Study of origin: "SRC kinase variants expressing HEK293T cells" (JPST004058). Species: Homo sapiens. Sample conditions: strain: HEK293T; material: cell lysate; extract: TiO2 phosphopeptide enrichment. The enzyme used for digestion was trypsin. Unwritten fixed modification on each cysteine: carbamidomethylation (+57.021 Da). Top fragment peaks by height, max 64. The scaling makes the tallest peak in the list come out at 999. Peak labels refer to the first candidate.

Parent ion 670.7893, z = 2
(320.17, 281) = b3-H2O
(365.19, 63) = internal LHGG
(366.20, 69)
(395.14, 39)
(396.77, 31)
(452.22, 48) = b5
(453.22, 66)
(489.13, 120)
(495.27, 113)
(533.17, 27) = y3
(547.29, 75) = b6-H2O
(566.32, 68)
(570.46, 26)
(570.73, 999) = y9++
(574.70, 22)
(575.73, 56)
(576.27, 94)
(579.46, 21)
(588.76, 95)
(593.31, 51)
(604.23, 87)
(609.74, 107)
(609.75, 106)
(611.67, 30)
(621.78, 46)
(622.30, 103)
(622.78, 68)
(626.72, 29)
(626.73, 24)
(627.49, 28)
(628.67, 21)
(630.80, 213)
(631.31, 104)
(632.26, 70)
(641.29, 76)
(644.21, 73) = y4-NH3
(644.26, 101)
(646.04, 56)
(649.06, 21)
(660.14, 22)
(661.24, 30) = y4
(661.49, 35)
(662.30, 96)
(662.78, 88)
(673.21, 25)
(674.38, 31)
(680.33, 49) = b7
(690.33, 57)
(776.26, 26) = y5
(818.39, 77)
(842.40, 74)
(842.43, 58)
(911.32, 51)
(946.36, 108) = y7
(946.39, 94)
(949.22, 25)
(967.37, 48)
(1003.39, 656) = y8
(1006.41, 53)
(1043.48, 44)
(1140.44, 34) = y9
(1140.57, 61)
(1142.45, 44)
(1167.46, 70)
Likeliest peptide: SLHGGIDQY[+79.9663]DR
Probability correct: 99%
Also possible: none found
Monoisotopic mass: 1339.5558 Da | Precursor error: +6.2 ppm | Bonds covered: 7 of 10 | Protein match: Probable ATP-dependent RNA helicase DDX46 (DDX46, Q7L014) | Organism: Homo sapiens | Neutral mass: 1339.564 Da | Order not fixed by the main ion series: S1-L2, Y9-R11